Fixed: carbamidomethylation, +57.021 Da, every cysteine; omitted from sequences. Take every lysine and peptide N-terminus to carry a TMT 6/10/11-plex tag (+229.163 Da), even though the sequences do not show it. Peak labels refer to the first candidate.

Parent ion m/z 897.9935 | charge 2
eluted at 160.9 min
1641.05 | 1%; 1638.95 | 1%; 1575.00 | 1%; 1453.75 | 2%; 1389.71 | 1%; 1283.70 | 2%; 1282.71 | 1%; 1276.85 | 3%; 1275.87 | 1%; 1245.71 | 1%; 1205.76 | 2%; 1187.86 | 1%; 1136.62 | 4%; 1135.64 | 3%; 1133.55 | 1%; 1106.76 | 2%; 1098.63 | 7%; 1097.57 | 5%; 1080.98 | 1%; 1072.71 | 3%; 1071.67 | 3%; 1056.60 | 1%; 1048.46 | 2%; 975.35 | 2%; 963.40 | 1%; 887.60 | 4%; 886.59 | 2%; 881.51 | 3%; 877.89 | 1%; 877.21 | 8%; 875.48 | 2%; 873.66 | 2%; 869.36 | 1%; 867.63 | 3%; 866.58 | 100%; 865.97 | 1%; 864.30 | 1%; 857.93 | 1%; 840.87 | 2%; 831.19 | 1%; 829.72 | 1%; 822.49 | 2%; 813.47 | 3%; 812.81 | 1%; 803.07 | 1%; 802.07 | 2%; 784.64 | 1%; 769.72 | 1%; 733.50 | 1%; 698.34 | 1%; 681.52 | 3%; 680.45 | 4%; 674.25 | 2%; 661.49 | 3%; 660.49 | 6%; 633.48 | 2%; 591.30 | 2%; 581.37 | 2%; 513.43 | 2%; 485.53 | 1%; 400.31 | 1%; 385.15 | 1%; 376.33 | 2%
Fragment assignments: y10 1135.64, b3 +LGL 513.43, b4 +F 660.49, b4+i 661.49
Proposed peptides: {"LGLFPANYVAPM(ox)TR": "highly likely"}
Chemical formula: C80[13C]4H132N19[15N]O21S | Explained intensity: 6% | Bond coverage: 2 of 13 | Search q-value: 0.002 | Source protein: GRB2-related adapter protein 2 (GRAP2, O75791) | Residues: 317-330 | Organism: Homo sapiens | Measured neutral mass: 1793.972 Da

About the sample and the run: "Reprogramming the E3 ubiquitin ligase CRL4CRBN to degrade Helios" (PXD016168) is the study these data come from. Source organism: Homo sapiens. Proteins were subjected to digestion with trypsin. Instrument and fragmentation method: Orbitrap Fusion Lumos, CID. MS2 resolution: low (0.5 m/z tolerance).